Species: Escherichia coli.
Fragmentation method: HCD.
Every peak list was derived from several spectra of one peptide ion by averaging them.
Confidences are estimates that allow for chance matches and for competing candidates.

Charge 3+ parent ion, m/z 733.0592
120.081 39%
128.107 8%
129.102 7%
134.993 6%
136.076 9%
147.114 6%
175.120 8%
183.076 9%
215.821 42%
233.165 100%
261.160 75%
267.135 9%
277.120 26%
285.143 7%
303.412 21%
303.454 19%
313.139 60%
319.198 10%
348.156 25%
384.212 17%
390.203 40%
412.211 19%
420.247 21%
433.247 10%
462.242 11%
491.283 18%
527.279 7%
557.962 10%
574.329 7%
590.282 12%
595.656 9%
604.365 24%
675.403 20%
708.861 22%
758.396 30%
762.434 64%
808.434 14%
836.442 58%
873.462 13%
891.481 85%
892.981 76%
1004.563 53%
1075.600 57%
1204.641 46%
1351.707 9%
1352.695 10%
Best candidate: ALPREKIFEALESALATATK + a potassium ion in place of a proton (+37.956 Da) (site open) (very high, 99%)
Fragment ions:
120.081 39% (immonium F)
128.107 8% (?)
129.102 7% (y1-H2O)
134.993 6% (?)
136.076 9% (?)
147.114 6% (y1)
175.120 8% (?)
183.076 9% (?)
215.821 42% (?)
233.165 100% (?)
261.160 75% (?)
267.135 9% (?)
277.120 26% (?)
285.143 7% (?)
303.412 21% (?)
303.454 19% (?)
313.139 60% (?)
319.198 10% (y3)
348.156 25% (int. FEA)
384.212 17% (?)
390.203 40% (int. IFE)
412.211 19% (?)
420.247 21% (y4)
433.247 10% (?)
462.242 11% (?)
491.283 18% (y5)
527.279 7% (?)
557.962 10% (?)
574.329 7% (?)
590.282 12% (?)
595.656 9% (?)
604.365 24% (y6)
675.403 20% (y7)
708.861 22% (?)
758.396 30% (?)
762.434 64% (y8)
808.434 14% (?)
836.442 58% (?)
873.462 13% (y9-H2O)
891.481 85% (y9)
892.981 76% (?)
1004.563 53% (y10)
1075.600 57% (y11)
1204.641 46% (y12)
1351.707 9% (y13)
1352.695 10% (y13 isotope)